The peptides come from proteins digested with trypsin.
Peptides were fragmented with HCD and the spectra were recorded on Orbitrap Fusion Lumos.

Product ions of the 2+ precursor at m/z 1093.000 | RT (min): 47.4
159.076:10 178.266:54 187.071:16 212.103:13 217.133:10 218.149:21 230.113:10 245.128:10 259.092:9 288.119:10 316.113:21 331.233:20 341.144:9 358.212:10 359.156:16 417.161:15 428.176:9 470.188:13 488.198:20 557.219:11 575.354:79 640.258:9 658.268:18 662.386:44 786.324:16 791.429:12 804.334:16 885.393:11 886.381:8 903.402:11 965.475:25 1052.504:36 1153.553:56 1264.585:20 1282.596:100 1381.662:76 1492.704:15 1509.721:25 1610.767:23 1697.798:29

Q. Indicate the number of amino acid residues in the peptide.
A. Residue count: 20.

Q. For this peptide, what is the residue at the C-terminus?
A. It is lysine (K).

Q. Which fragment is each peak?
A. y2 = 218.149 | y3 = 331.233 | y5 = 575.354 | y6 = 662.386 | y7 = 791.429 | y8 = 965.475 | y9 = 1052.504 | y10 = 1153.553 | y11 = 1282.596 | y12 = 1381.662 | y13 = 1509.721 | y14 = 1610.767 | y15 = 1697.798 | b3 = 230.113 | b4 = 359.156 | b5 = 488.198 | b8 = 804.334 | b9 = 903.402 | y11-H2O = 1264.585 | y13-NH3 = 1492.704 | b3-H2O = 212.103 | b4-H2O = 341.144 | b5-H2O = 470.188 | b6-H2O = 557.219 | b7-H2O = 658.268 | b8-H2O = 786.324 | b9-H2O = 885.393 | b9-NH3 = 886.381 | internal TG = 159.076 | internal GE = 187.071 | internal PF-CO = 217.133 | internal PF = 245.128 | internal EE = 259.092 | internal TGE = 288.119 | internal GEE = 316.113 | internal PFL = 358.212 | internal TGEE = 417.161

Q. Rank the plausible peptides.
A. ATGEESTQVETSC[Propionamide]ESPFLAK
Reliability: 0.90
Other contenders: none

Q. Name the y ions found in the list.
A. y2, y3, y5, y6, y7, y8, y9, y10, y11, y12, y13, y14 and y15.

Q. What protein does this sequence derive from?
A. Microtubule-associated protein (MAP2, A0A8I5R684, Papio anubis), residues 856 to 875.

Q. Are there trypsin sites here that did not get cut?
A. No, none.

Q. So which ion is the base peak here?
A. The peak at m/z 1282.596 comes from y11, that is, the last 11 residues (ETSCESPFLAK), charge 1+.